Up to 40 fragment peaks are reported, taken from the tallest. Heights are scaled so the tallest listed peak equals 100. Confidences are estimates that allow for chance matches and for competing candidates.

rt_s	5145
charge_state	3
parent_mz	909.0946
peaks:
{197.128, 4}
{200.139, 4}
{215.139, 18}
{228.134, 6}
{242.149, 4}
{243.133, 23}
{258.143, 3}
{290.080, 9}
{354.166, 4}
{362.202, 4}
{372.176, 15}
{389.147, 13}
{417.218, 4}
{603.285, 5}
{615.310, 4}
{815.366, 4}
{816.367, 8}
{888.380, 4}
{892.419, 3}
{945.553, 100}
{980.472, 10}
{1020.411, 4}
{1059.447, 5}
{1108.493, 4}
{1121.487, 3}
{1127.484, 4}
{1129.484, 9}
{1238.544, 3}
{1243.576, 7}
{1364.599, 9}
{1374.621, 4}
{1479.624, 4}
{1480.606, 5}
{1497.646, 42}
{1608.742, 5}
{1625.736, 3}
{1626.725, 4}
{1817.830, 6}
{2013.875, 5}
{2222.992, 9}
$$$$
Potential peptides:
- LEEIQVC(cam)EVKPYEESYNHTETK, high
Precursor error: +1.1 ppm
Share of listed intensity explained: 42%
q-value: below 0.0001
From protein: Ovule protein (G4V6T7)
Residues: 170-191
Species: Schistosoma mansoni
Order taken from the database: L1-E2, I4-V6, C7-V9, P11-E13, E14-S15, Y16-N17, H18-K22
Labelled peaks: a2+ (215.14), b2+ (243.13), b3-H2O+ (354.17), b3+ (372.18), internal VC(cam)E (389.15), y5+ (615.31), y7+ (892.42), y9+ (1108.49), y12-H2O+ (1479.62), y12-NH3+ (1480.61), y12+ (1497.65), y13-NH3+ (1608.74), y13+ (1625.74), y13+ iso1 (1626.73), y16+ (2013.88), y18-H2O+ (2222.99)

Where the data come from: The sample analysed here came from Schistosoma mansoni. Sample details: material: male posterior third (back end); time: adult, 45 days after mouse infection; sex: male. Protein cleavage by trypsin.